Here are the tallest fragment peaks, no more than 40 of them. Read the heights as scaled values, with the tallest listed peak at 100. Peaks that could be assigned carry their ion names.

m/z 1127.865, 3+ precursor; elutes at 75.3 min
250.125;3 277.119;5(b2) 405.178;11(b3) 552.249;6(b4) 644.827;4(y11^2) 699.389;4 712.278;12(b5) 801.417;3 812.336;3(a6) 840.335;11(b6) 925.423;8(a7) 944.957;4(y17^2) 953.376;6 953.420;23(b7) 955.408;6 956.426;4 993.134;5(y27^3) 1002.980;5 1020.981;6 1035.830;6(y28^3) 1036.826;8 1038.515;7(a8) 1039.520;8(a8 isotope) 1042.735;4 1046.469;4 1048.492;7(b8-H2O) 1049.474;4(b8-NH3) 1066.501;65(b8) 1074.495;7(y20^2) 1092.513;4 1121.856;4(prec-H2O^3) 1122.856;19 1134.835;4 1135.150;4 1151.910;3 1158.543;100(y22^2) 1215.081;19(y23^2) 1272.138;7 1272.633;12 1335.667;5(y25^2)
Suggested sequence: FEQFC[Carbamidomethyl]QLLPAGSDC[Carbamidomethyl]QAAGITPTHC[Carbamidomethyl]TVLTMK
How sure: high, 90%
Calculated mass: 3380.5662 Da
Cleavages seen: 10 of 29
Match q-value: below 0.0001
Observed mass: 3380.573 Da

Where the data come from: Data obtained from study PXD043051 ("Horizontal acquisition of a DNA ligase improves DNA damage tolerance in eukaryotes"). Organism: Adineta vaga. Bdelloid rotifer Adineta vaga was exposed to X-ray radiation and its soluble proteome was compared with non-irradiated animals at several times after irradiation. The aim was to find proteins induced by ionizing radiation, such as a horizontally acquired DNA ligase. The sample: material: whole animal soluble protein extract. Proteins were cut into peptides with trypsin. For these measurements the instrument was timsTOF Pro.